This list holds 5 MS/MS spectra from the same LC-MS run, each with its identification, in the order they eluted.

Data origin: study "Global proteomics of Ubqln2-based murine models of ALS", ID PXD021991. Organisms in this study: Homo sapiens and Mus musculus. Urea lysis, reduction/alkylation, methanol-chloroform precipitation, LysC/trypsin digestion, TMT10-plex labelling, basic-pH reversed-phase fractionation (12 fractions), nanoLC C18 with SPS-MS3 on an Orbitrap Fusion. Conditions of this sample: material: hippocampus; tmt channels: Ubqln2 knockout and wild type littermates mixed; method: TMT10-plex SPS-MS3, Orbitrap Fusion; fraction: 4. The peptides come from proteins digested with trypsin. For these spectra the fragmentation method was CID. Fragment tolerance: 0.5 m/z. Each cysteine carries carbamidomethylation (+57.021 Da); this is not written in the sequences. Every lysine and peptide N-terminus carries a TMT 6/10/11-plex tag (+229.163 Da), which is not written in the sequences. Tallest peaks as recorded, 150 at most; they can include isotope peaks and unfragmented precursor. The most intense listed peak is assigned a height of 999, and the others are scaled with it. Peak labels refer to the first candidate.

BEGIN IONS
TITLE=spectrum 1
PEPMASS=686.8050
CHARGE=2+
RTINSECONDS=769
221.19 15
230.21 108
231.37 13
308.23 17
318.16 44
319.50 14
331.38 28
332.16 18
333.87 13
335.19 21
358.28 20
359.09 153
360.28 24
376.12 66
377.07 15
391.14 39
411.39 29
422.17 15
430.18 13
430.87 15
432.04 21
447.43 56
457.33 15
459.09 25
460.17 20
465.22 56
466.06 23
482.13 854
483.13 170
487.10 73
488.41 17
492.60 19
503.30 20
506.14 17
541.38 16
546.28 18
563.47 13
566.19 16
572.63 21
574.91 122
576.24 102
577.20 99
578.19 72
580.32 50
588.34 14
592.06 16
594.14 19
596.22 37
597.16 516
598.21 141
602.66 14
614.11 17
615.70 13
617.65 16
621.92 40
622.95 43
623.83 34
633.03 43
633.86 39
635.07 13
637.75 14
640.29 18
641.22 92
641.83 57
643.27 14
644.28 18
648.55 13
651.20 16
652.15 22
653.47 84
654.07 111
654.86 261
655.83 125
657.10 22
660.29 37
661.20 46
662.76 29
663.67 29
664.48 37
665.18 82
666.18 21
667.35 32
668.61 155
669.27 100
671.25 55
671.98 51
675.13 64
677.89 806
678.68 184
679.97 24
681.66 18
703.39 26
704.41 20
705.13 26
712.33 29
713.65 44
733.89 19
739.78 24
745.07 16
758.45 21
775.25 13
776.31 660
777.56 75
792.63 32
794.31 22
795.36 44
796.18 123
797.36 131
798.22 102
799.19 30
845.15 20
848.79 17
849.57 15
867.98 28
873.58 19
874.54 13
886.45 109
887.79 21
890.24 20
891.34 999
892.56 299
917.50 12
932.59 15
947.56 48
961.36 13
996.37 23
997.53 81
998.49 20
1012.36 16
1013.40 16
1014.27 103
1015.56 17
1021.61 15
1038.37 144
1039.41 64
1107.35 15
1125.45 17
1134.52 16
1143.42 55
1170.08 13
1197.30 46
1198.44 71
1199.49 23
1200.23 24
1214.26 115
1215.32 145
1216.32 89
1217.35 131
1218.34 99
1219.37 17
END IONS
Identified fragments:
335.19	y2
482.13	y3
597.16	y4
1014.27	y8
359.09	b1
487.10	b2
661.20	b4
776.31	b5
891.34	b6
1038.37	b7
1198.44	b8
996.37	y8-H2O
677.89	parent-H2O++
360.28	b1 M+1
483.13	y3 M+1
598.21	y4 M+1
1039.41	b7 M+1
1199.49	b8 M+1
Interpretation: EQSSDDFCR
Estimated confidence: 99%
Modifications: only the fixed ones | Molecular formula: C52[13C]4H86N15[15N]O22S | Matched intensity: 46%

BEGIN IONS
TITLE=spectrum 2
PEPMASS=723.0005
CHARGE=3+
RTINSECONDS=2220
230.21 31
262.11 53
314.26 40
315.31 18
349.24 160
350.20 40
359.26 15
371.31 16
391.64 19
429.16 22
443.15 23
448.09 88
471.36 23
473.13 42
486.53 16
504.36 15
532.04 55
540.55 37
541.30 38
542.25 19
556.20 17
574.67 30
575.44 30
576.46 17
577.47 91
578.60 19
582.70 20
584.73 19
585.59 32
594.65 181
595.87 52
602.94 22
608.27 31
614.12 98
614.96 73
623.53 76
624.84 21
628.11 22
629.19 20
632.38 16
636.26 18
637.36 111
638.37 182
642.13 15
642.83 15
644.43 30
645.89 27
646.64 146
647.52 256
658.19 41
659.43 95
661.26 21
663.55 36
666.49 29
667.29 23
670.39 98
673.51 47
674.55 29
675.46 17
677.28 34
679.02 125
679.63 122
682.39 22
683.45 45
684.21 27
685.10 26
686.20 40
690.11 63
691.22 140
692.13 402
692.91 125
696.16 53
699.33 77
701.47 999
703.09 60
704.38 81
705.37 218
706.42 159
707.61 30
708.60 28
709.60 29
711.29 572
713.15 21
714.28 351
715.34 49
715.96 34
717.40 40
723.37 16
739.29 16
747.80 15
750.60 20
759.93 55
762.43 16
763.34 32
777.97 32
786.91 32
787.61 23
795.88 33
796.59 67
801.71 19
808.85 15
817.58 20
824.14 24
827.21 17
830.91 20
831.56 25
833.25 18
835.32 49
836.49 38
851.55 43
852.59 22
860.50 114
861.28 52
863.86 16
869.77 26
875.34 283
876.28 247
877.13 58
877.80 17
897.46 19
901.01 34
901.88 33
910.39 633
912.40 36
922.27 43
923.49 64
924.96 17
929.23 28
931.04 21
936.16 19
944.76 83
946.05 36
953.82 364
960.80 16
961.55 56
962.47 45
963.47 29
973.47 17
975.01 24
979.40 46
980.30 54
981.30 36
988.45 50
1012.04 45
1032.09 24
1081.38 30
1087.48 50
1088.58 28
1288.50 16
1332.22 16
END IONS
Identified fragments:
262.11	y2
349.24	y3
448.09	y4
577.47	y5
979.40	y9
646.64	y12++
704.38	y13++
471.36	b2
673.51	b4
875.34	b6
1087.48	b8
594.65	b9++
860.50	b14++
910.39	b15++
953.82	b16++
944.76	b16-H2O++
350.20	y3 M+1
578.60	y5 M+1
1088.58	b8 M+1
Interpretation: LQDSSDPDTGSEEEVSSR
Estimated confidence: 99%
Modifications: only the fixed ones | Molecular formula: C83[13C]4H140N23[15N]O40 | Matched intensity: 24%

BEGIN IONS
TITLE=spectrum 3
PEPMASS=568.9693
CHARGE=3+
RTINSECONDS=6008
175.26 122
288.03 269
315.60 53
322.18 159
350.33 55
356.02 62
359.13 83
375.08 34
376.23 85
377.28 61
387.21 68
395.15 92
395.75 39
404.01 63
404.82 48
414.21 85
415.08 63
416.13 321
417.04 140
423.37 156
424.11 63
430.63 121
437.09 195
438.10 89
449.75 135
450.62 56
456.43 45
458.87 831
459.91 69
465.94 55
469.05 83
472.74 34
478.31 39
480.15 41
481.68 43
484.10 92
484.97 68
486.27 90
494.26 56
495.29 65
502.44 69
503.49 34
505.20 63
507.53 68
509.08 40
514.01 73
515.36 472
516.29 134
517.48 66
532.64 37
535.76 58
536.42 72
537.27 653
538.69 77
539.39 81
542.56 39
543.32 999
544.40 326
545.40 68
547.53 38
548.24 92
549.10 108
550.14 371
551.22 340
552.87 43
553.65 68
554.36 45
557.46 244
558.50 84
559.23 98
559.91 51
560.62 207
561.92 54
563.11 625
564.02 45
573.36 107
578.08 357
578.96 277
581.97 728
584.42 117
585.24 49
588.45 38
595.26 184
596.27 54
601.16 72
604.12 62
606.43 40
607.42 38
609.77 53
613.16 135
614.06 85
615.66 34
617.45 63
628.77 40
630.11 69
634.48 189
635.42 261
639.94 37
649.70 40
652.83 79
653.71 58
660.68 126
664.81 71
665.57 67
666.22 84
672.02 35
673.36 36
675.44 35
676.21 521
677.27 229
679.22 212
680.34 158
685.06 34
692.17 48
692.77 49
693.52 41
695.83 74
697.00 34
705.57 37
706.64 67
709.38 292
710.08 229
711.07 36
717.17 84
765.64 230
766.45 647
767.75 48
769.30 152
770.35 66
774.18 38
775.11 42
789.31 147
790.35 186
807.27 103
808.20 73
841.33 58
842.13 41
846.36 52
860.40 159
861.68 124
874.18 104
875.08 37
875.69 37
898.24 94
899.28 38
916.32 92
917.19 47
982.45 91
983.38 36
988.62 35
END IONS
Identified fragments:
175.26	y1
288.03	y2
676.21	y5
789.31	y6
395.15	y6++
860.40	y7
430.63	y7++
559.23	b3
423.37	b6++
916.32	b7
458.87	b7++
515.36	b8++
595.26	b9++
709.38	b11++
563.11	parent-H2O+++
677.27	y5 M+1
917.19	b7 M+1
Interpretation: QSNASQALCDIIR
Estimated confidence: 90%
Modifications: only the fixed ones | Molecular formula: C67[13C]4H122N21[15N]O24S | Matched intensity: 24%

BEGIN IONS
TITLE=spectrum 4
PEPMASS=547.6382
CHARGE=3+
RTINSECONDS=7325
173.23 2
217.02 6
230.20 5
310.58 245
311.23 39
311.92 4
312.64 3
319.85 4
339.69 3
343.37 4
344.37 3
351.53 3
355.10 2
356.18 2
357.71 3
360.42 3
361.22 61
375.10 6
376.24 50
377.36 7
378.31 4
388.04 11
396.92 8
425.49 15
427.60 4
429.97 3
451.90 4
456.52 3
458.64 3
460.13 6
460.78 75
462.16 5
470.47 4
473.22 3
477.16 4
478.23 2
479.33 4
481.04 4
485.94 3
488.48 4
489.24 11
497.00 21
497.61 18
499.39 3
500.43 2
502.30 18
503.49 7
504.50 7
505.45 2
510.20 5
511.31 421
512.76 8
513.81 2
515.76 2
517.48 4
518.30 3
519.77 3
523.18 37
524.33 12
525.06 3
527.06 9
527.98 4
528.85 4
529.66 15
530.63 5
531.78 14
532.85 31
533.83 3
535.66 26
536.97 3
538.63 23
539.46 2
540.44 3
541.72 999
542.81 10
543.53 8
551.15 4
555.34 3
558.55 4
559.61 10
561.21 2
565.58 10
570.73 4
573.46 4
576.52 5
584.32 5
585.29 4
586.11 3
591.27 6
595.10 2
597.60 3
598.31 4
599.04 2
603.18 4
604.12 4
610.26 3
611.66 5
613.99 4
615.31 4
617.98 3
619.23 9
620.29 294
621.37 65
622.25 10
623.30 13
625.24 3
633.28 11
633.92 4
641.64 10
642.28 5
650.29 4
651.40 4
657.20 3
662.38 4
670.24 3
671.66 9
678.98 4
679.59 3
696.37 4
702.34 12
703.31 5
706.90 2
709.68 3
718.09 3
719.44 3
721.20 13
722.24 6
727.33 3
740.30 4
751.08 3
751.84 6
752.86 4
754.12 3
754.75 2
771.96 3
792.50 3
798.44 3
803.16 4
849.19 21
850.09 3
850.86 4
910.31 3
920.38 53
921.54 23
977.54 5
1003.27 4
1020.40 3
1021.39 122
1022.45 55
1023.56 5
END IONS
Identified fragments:
376.24	y1
523.18	y2
620.29	y3
310.58	y3++
361.22	y4++
849.19	b5
920.38	b6
460.78	b6++
1021.39	b7
511.31	b7++
541.72	parent-H2O+++
377.36	y1 M+1
524.33	y2 M+1
621.37	y3 M+1
850.09	b5 M+1
921.54	b6 M+1
1022.45	b7 M+1
Interpretation: VDEEFATPFK
Estimated confidence: 98%
Modifications: only the fixed ones | Molecular formula: C71[13C]8H119N13[15N]2O22 | Matched intensity: 76%

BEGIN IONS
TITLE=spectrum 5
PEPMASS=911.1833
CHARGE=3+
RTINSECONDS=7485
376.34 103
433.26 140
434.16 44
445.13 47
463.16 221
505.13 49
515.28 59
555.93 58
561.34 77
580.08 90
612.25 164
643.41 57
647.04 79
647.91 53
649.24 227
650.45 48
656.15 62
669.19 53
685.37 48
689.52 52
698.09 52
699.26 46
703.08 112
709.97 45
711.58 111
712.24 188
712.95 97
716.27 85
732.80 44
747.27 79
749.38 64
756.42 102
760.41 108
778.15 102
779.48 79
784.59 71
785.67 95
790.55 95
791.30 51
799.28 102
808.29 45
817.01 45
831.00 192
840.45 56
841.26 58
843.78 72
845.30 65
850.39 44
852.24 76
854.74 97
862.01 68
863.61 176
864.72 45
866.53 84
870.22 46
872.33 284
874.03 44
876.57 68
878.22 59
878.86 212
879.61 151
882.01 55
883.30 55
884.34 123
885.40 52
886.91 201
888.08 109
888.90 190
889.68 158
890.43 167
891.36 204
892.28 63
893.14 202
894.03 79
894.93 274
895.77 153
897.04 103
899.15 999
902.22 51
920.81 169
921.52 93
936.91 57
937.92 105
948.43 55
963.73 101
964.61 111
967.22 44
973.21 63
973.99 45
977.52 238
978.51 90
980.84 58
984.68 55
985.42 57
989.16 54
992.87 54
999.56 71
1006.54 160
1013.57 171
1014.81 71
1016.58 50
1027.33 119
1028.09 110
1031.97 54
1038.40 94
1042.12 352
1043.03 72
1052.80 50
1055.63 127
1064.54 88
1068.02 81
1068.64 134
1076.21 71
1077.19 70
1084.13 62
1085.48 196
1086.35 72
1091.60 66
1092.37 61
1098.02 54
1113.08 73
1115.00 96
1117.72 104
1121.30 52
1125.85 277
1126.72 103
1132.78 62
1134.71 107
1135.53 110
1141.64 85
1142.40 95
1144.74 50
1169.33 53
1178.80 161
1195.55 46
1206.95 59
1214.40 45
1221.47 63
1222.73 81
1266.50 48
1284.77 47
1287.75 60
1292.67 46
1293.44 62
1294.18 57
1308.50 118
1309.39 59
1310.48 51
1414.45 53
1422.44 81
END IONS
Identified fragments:
376.34	y1
463.16	y2
649.24	y4
778.15	y5
891.36	y6
1006.54	y7
1221.47	y9
1308.50	y10
711.58	y11++
716.27	b2
884.34	b4
612.25	b7++
712.24	b9++
799.28	b11++
863.61	b12++
920.81	b13++
977.52	b14++
1042.12	b15++
1085.48	b16++
760.41	y5-H2O
885.40	b4 M+1
892.28	y6 M+1
1309.39	y10 M+1
Interpretation: EKPAPELSLSSQDLESVSK
Estimated confidence: 99%
Modifications: only the fixed ones | Molecular formula: C111[13C]12H206N25[15N]3O40 | Matched intensity: 23%